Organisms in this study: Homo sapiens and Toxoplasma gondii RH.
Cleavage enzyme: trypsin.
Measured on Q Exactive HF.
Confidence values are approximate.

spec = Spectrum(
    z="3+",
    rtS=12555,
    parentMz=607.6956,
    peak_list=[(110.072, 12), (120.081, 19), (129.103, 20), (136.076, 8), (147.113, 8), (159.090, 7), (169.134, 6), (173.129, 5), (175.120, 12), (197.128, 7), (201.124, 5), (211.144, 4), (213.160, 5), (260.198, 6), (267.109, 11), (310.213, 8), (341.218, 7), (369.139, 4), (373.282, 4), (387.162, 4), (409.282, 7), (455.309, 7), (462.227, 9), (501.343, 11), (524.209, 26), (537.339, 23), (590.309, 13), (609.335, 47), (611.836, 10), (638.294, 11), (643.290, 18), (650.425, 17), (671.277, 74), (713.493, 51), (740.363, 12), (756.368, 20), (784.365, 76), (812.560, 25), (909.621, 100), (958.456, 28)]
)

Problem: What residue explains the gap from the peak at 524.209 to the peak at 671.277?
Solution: Delta = 147.068; match: phenylalanine (F) (residue mass 147.068).

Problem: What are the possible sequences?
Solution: HEEQFLKPVLVQILK, 0.99

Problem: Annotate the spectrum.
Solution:
147.113,y1 +K
260.198,y2 +L
373.282,y3 +I
501.343,y4 +Q
713.493,y6 +LV
812.560,y7 +V
909.621,y8 +P
455.309,y8^2
267.109,b2 +HE
524.209,b4 +EQ
671.277,b5 +F
784.365,b6 +L
129.103,y1-H2O
756.368,a6
169.134,int. PV-CO
197.128,int. PV
213.160,int. VL
310.213,int. PVL
341.218,int. LVQ
409.282,int. PVLV
537.339,int. PVLVQ
650.425,int. PVLVQI
110.072,imm(H)
120.081,imm(F)

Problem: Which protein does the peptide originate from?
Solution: HEAT repeat-containing protein (BN1205_037700, A0A0F7V611, Toxoplasma gondii), residues 568 to 582.

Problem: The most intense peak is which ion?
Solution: m/z 909.621 is due to y8, that is, the last 8 residues (PVLVQILK), charge 1+.

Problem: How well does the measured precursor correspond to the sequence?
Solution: Theoretical m/z = 607.6926, thus error = +4.9 ppm.

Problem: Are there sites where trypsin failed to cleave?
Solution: No site was missed.